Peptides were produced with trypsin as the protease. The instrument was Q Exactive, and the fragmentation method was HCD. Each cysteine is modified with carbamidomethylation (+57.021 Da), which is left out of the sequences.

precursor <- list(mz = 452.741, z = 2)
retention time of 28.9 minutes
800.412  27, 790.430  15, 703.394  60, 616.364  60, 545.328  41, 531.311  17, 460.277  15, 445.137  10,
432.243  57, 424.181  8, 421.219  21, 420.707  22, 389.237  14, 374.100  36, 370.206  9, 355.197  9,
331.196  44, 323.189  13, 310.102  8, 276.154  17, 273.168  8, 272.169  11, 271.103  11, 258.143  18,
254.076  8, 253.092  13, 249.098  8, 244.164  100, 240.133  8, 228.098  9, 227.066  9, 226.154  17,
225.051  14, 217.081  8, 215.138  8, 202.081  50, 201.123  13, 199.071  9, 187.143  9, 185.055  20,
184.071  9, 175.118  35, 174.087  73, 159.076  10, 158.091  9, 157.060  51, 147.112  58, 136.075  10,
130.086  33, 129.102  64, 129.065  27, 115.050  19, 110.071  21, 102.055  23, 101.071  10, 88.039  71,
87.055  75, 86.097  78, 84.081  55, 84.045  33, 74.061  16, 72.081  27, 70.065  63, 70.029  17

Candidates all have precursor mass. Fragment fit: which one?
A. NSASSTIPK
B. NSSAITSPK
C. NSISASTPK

Select B (NSSAITSPK).

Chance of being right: 99%
Fragment matches: 147.112 is y1 | 244.164 is y2 | 331.196 is y3 | 432.243 is y4 | 545.328 is y5 | 273.168 is y5++ | 616.364 is y6 | 703.394 is y7 | 790.430 is y8 | 202.081 is b2 | 129.102 is y1-H2O | 130.086 is y1-NH3 | 226.154 is y2-H2O | 184.071 is b2-H2O | 185.055 is b2-NH3 | 271.103 is b3-H2O | 87.055 is a1 | 174.087 is a2 | 159.076 is int(SA) | 187.143 is int(IT-CO) | 215.138 is int(IT) | 70.065 is Imm-P | 74.061 is Imm-T | 84.081 is Imm-K-NH3 | 86.097 is Imm-L/I